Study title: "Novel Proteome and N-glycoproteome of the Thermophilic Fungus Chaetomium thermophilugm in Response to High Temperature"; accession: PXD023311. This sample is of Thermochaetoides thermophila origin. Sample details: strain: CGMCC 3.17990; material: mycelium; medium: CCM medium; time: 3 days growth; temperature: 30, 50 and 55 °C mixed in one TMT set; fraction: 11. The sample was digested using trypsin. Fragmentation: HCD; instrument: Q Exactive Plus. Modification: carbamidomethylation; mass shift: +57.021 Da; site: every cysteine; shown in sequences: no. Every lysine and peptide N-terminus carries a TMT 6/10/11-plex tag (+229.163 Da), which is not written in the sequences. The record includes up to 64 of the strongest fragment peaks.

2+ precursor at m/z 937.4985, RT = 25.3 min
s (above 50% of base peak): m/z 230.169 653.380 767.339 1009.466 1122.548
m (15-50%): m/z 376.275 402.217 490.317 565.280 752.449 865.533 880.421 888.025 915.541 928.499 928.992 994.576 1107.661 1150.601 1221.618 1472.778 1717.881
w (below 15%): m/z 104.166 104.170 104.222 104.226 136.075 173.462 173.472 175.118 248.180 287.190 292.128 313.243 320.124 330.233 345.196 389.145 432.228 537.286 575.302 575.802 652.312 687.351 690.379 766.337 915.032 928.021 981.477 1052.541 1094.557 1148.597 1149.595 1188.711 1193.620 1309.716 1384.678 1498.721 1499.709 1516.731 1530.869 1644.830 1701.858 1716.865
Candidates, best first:
1. GDYSDIEIVYNK (very strong, 99%)
PTMs: only the fixed ones; Chemical formula: C79[13C]8H134N16[15N]2O27; Theoretical neutral mass: 1872.9875 Da; Cleavages seen: 11 of 11; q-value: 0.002; Protein's organism: Chaetomium thermophilum; Cleavage: one end was not made by the enzyme
Annotation:
376.275: y1
490.317: y2
653.380: y3
752.449: y4
865.533: y5
994.576: y6
1107.661: y7
1309.716: y9
1472.778: y10
287.190: b1
402.217: b2
565.280: b3
652.312: b4
767.339: b5
880.421: b6
1009.466: b7
1122.548: b8
1221.618: b9
1384.678: b10
1498.721: b11
537.286: a3
981.477: a7
1094.557: a8
1193.620: a9
928.499: precursor-H2O++
928.992: precursor-NH3++
136.075: Imm-Y
230.169: whole tag